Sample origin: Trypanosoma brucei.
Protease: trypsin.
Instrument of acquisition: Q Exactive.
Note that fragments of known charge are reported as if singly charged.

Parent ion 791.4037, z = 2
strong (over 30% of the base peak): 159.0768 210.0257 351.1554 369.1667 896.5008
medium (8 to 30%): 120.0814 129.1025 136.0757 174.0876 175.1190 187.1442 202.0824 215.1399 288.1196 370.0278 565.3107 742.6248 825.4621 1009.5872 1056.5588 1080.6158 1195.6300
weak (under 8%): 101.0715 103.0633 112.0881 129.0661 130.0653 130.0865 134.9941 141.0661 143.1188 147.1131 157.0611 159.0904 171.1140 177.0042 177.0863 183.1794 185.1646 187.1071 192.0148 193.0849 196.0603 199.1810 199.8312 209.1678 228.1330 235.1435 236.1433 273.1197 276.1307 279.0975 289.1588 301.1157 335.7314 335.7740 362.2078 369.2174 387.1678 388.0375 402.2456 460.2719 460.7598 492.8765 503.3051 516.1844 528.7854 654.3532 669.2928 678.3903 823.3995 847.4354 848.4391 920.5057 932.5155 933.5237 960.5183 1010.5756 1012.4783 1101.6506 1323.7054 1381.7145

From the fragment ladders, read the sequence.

Precursor at m/z 791.4037 and 2+, hence neutral mass 1580.793 Da.

The y-ion series, read from the C-terminus, with a start of 19.018 (water plus a proton):
y1 175.1190: +156.1012 = R
y2 289.1588: +114.0398 = N
y3 402.2456: +113.0868 = L/I
y4 565.3107: +163.0651 = Y
y5 678.3903: +113.0796 = L/I
y6 825.4621: +147.0718 = F
y7 896.5008: +71.0387 = A
y8 1009.5872: +113.0864 = L/I
y9 1080.6158: +71.0286 = A
y10 1195.6300: +115.0142 = D
y11 1323.7054: +128.0754 = Q
Delta mass, final y ion to intact peptide (MH+): 258.09 = a mass that would fit E + E

From the N-terminus, the b series, with one proton (1.007) as its origin:
b2 202.0824: +201.0751 = maybe N + S; order not shown
b4 387.1678: +185.0854 = maybe A + N, or G + Q; order not shown

b 202.0824 plus y 1323.7054 differs from the neutral mass plus two protons by 57.02 = G

Partial sequence: [201.0751]GQDALAFLYLNR. Each L may be isoleucine.

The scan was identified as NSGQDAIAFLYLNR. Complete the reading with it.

201.0751 = NS (calculated 201.075)
Peptide mass: 1580.795 Da (calculated).

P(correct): 99%
Marked peaks: 101.0715: imm. Q, 112.0881: imm. R-NH3, 120.0814: imm. F, 136.0757: imm. Y, 174.0876: a2, 175.1190: y1, 202.0824: b2, 273.1197: int. SGQ, 289.1588: y2, 301.1157: int. GQD, 387.1678: b4, 402.2456: y3, 565.3107: y4, 669.2928: b7-NH3, 678.3903: y5, 825.4621: y6, 896.5008: y7, 1009.5872: y8, 1080.6158: y9, 1195.6300: y10, 1323.7054: y11